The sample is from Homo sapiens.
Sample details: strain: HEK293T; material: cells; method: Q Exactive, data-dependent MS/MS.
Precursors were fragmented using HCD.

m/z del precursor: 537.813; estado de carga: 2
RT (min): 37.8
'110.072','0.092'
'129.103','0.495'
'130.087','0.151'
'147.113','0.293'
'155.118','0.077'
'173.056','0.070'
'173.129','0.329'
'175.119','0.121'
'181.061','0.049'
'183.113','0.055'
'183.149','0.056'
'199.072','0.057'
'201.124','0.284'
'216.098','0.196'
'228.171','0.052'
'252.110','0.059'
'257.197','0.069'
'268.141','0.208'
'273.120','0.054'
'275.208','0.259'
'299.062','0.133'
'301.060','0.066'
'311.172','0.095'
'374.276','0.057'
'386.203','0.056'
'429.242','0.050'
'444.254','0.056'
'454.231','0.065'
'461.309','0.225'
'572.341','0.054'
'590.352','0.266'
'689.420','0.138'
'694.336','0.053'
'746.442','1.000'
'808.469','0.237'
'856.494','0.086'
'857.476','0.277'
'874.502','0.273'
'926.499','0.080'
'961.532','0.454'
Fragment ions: y1 +K = 147.113, y2 +K = 275.208, y3 +V = 374.276, y4 +S = 461.309, y5 +E = 590.352, y6 +V = 689.420, y7 +G = 746.442, y8 +Q = 874.502, y9 +S = 961.532, b2 +LS = 201.124, b4 +QG = 386.203, y1-H2O = 129.103, y1-NH3 = 130.087, y2-H2O = 257.197, y5-H2O = 572.341, y8-H2O = 856.494, y8-NH3 = 857.476, y8-NH3^2+ = 429.242, b2-H2O = 183.113, b3-H2O = 311.172, a2 = 173.129, int(SQ) = 216.098, int(VK) = 228.171, int(SQG) = 273.120
Peptide candidates:
  LSQGVESVKK (0.99)
Formula: C46H83N13O16
Theoretical neutral mass: 1073.6081 Da
Bonds covered: 9 of 9
Species: Homo sapiens
Measured neutral mass: 1073.611 Da
Order not shown by the fragments: none